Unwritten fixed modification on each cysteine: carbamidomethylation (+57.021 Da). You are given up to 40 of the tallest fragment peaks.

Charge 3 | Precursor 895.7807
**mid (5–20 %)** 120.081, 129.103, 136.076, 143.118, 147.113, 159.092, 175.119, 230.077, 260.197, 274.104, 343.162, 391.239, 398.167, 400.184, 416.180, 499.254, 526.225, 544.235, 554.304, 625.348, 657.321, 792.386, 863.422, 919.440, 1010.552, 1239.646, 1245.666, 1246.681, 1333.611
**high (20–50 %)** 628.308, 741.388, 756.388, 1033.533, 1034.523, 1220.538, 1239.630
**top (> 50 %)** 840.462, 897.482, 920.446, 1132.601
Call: RNDIEIVGINDLLDADYMAYMLK
P(correct): 99%
Competing matches: nothing close
Molecular formula: C118H189N29O38S2 | Monoisotopic mass: 2684.3190 Da | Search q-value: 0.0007 | Stretches of unproven order: R1-I4, N10-D11, D14-D16
Identified fragments:
147.113 → y1
260.197 → y2
391.239 → y3
554.304 → y4
625.348 → y5
756.388 → y6
919.440 → y7
1220.538 → y10
1333.611 → y11
499.254 → b4
628.308 → b5
741.388 → b6
840.462 → b7
897.482 → b8
1010.552 → b9
1239.630 → b11
129.103 → y1-H2O
230.077 → ND internal
343.162 → NDI internal
400.184 → GIND internal
136.076 → immonium Y

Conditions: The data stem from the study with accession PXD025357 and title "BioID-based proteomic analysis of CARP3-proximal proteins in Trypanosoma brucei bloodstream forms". Organism of origin: Trypanosoma brucei. Conditions of this sample: material: cells; time: bloodstream form. Enzyme used for proteolysis: trypsin. For these measurements the instrument was Q Exactive. Fragment m/z values are singly charged equivalents where a charge could be assigned, and as recorded otherwise.